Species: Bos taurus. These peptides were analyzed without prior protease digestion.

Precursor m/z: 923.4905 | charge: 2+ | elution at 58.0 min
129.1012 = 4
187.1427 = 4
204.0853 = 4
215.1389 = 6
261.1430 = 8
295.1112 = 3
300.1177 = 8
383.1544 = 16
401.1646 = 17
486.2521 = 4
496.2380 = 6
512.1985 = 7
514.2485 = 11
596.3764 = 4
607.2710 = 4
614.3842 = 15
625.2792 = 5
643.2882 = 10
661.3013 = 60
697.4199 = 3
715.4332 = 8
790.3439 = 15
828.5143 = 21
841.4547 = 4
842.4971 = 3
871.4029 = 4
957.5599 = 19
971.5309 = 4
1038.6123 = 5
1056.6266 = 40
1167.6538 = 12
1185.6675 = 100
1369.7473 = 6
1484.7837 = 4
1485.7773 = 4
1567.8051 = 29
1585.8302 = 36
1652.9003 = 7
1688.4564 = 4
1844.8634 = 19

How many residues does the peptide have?
Its length is 17 residues.

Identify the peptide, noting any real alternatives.
LTGKTITLEVEPSDTIE
Confidence: 99%

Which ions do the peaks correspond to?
{"y2 +IE": 261.1430, "y6": 661.3013, "y7 +E": 790.3439, "b2 +LT": 215.1389, "b6": 614.3842, "b7 +T": 715.4332, "b8 +L": 828.5143, "b9 +E": 957.5599, "b10 +V": 1056.6266, "b11 +E": 1185.6675, "b13 +PS": 1369.7473, "b14 +D": 1484.7837, "b15 +T": 1585.8302, "y6-H2O": 643.2882, "y8-H2O": 871.4029, "b6-H2O": 596.3764, "b7-H2O": 697.4199, "b10-H2O": 1038.6123, "b11-H2O": 1167.6538, "b15-H2O": 1567.8051, "b16-NH3++": 841.4547, "a2": 187.1427, "int PSD": 300.1177, "int PSDT": 401.1646, "int PSDTI": 514.2485, "b14 M+1": 1485.7773}

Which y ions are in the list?
y2, y6 and y7.